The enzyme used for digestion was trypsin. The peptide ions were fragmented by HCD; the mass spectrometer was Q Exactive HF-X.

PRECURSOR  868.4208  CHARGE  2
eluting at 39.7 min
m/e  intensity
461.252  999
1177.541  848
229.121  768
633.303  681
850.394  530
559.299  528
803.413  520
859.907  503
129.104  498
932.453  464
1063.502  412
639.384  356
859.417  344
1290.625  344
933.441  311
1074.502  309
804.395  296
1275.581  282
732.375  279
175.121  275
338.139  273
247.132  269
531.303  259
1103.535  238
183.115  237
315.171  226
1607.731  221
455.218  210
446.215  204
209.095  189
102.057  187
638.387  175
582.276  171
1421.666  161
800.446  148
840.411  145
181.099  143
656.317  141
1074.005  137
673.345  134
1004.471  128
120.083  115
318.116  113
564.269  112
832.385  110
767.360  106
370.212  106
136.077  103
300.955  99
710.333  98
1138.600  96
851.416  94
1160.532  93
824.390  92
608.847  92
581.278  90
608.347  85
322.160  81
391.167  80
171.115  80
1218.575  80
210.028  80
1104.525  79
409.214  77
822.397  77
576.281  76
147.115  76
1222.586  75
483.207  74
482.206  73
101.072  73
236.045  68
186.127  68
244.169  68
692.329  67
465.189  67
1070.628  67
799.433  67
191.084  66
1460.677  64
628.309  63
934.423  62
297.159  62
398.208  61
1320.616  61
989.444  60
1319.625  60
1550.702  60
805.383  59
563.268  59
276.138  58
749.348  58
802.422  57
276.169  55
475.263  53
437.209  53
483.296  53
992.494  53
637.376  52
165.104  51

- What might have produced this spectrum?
  KGEMINMEAVGN[+0.9840]GQTR
Assignment confidence: confident, 99%
Close rivals: none found

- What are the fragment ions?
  {"101.072": "imm(Q)", "102.057": "imm(E)", "171.115": "AV internal", "175.121": "y1", "186.127": "b2", "276.169": "y2", "297.159": "b3-H2O", "315.171": "b3", "318.116": "GEM internal", "446.215": "b4", "461.252": "y4", "531.303": "a5", "559.299": "b5", "576.281": "y5", "633.303": "y6", "656.317": "b6-NH3", "673.345": "b6", "732.375": "y7", "767.360": "y14-NH3^2", "803.413": "y8", "804.395": "b7", "859.417": "precursor-H2O^2", "859.907": "precursor-NH3^2", "932.453": "y9", "933.441": "b8", "1004.471": "b9", "1063.502": "y10", "1103.535": "b10", "1160.532": "y11-NH3", "1177.541": "y11", "1275.581": "b12", "1290.625": "y12", "1421.666": "y13", "1460.677": "b14", "1550.702": "y14", "1607.731": "y15"}

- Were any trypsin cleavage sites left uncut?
  No cut occurred after K1, so the count is 1.

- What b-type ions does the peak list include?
  b2, b3, b4, b5, b6, b7, b8, b9, b10, b12 and b14.

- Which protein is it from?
  Large ribosomal subunit assembly factor BipA (typA, A0AB35FWT7, Leuconostoc gelidum), residues 427 to 442.